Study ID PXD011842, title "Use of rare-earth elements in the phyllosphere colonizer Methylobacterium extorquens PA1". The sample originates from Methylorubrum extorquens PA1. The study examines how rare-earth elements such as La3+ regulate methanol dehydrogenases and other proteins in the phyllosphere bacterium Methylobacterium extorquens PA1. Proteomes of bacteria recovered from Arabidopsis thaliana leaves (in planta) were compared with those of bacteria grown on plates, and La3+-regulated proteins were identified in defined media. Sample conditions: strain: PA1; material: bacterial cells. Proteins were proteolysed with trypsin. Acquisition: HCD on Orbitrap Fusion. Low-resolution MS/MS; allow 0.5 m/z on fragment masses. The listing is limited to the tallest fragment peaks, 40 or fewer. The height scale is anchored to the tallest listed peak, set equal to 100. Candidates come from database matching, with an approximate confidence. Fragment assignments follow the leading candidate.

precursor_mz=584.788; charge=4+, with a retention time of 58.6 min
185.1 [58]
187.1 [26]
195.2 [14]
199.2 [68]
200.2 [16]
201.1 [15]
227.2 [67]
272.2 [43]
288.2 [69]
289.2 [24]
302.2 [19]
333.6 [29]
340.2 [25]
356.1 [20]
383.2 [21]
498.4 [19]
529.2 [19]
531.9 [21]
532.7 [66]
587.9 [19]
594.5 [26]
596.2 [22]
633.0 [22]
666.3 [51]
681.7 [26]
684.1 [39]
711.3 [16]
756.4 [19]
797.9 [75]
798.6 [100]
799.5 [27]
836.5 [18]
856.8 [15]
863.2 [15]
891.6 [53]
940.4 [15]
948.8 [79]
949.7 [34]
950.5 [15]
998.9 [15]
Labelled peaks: 272.2 = y2 +PR, 529.2 = y5 +AGE, 666.3 = y6 +H, 333.6 = y6 2+, 836.5 = y8 +AV, 531.9 = y10 2+ +LL, 596.2 = y11 2+ +E, 681.7 = y13 2+ +GI, 195.2 = b2 +GH, 498.4 = b5 +TN(+0.98)S, 940.4 = b18 2+
Proposed sequence: GHTN(+0.98)SYGEQGIELLAVHAGEPR
Conf.: 75%
Competing matches: GHTNSYGEQ(+0.98)GIELLAVHAGEPR (prob. 15%)
Localization is not certain.
Measured neutral mass: 2335.123 Da